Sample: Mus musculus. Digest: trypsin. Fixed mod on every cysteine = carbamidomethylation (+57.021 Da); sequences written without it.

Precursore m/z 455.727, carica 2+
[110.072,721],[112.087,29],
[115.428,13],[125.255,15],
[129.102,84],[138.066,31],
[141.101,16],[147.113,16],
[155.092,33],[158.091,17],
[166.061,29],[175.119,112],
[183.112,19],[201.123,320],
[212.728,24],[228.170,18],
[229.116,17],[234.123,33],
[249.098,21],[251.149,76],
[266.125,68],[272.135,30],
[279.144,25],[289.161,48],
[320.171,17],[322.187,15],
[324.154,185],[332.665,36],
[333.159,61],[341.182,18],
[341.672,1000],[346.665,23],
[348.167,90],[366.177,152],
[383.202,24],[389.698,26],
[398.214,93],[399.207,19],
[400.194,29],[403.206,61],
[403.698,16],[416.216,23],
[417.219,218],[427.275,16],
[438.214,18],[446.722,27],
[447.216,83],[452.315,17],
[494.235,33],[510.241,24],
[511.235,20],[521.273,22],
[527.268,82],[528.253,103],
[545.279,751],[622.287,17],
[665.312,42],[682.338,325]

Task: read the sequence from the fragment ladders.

Converting the precursor at m/z 455.727 (2+) to neutral mass gives 909.439 Da.

y series, reading in from the C-terminus, initial value water plus a proton (19.018):
y1 175.119: +156.101 = R
y2 289.161: +114.042 = N
y3 417.219: +128.058 = Q
y4 545.279: +128.060 = Q
y5 682.338: +137.059 = H
What remains between the final y ion and the whole peptide (MH+)? 228.11 = a mass that would fit D + L/I, or E + V, or M + P

Starting from a proton (1.007), the b series reads from the N-terminus:
b2 229.116: +228.109 = a mass that would fit D + L/I, or E + V, or M + P
b3 366.177: +137.061 = H
b4 494.235: +128.058 = Q
Final b -> MH+ less water: 398.20 = a gap, left open

These steps get as far as <228.109>HQQNR, leaving the gaps open.

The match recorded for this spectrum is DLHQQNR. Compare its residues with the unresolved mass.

228.109: DL, 228.111 by calculation
Peptide mass: 909.442 Da (calculated).

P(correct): 0.99
Assigned peaks: {"341.672": "y5++", "545.279": "y4", "110.072": "H immonium", "682.338": "y5", "201.123": "a2", "417.219": "y3", "366.177": "b3", "175.119": "y1", "528.253": "y4-NH3", "398.214": "y6++", "348.167": "b3-H2O", "447.216": "precursor-NH3++", "527.268": "y4-H2O", "251.149": "int. LH", "266.125": "int. HQ", "333.159": "y5-NH3++", "289.161": "y2", "665.312": "y5-NH3", "494.235": "b4", "272.135": "y2-NH3", "400.194": "y3-NH3", "112.087": "R-NH3 immonium", "446.722": "precursor-H2O++", "389.698": "y6-NH3++", "399.207": "y3-H2O", "229.116": "b2", "158.091": "y1-NH3"}